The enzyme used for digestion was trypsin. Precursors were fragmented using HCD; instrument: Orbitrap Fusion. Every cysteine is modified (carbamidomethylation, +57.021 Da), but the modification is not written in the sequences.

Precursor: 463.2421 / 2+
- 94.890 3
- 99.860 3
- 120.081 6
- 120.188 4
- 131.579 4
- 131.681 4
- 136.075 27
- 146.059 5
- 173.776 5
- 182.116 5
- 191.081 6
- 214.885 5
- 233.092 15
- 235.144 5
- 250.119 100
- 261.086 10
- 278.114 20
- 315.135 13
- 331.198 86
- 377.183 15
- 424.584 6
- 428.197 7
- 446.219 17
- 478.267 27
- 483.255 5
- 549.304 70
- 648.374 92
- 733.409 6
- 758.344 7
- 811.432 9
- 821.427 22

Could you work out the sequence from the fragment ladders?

A precursor at m/z 463.2421 with charge 2+ means a neutral mass of 924.470 Da.

The y series goes from the C-terminus, and its starting value is water plus a proton (19.018):
y(n) 331.198: +312.180 = unidentified residues
y(n) 478.267: +147.069 = F
y(n) 549.304: +71.037 = A
y(n) 648.374: +99.070 = V
y(n) 811.432: +163.058 = Y
Step from the final y ion to the whole peptide (MH+): 114.04 = N

From the N-terminus, the b series, with one proton (1.007) as its origin:
b2 278.114: +277.107 = possibly N + Y
b3 377.183: +99.069 = V

These steps get as far as NYVAF[312.180 Da], leaving the gaps open.

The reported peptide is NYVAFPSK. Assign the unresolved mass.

312.180 = PSK (calculated 312.180)
The whole peptide comes to 924.471 Da, against 924.470 measured.

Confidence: almost certain
Peak annotations: 250.119: a2, 648.374: y6, 331.198: y3, 549.304: y5, 136.075: Imm-Y, 478.267: y4, 278.114: b2, 377.183: b3, 261.086: b2-NH3, 811.432: y7, 120.081: Imm-F